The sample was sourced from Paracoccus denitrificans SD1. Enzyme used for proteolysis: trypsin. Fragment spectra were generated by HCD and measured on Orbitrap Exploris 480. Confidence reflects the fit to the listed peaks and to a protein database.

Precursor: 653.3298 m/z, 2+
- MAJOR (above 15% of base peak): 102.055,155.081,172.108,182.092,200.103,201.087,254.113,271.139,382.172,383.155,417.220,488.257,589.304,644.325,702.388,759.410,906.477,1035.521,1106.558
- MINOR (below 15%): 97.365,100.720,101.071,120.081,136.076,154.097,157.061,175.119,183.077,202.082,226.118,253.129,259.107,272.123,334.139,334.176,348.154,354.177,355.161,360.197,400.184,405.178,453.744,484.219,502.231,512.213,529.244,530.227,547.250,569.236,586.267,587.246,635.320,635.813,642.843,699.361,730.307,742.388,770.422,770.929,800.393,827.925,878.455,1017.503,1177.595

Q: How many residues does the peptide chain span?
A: 13 residues long.

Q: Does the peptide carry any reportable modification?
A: No, there is none to report.

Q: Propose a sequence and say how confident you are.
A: QAAEFGITAGGQR (99%)

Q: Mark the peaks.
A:
y1 +R: 175.119
y3 +GQ: 360.197
y4 +G: 417.220
y5 +A: 488.257
y6 +T: 589.304
y7 +I: 702.388
y8 +G: 759.410
y9 +F: 906.477
y9^2+: 453.744
y10 +E: 1035.521
y11 +A: 1106.558
y12 +A: 1177.595
b2 +QA: 200.103
b3 +A: 271.139
b4 +E: 400.184
b5 +F: 547.250
y8-NH3: 742.388
y10-H2O: 1017.503
b2-H2O: 182.092
b2-NH3: 183.077
b3-H2O: 253.129
b3-NH3: 254.113
b4-H2O: 382.172
b4-NH3: 383.155
b5-H2O: 529.244
b5-NH3: 530.227
b6-H2O: 586.267
b6-NH3: 587.246
b8-H2O: 800.393
a1: 101.071
a2: 172.108
p-H2O^2+: 644.325
int(AE): 201.087
int(AAE): 272.123
int(EFG): 334.139
int(AEF): 348.154
int(AEFG): 405.178
immonium E: 102.055
immonium F: 120.081

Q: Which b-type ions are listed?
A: b2, b3, b4 and b5.

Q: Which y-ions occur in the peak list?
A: y1, y3, y4, y5, y6, y7, y8, y9, y10, y11 and y12.

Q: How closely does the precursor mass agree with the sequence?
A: Error in ppm: -1.7 (calculated m/z 653.3309).

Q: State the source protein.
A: Amino acid/amide ABC transporter substrate-binding protein, HAAT family (Pden_1717, A1B2S0), residues 236 to 248.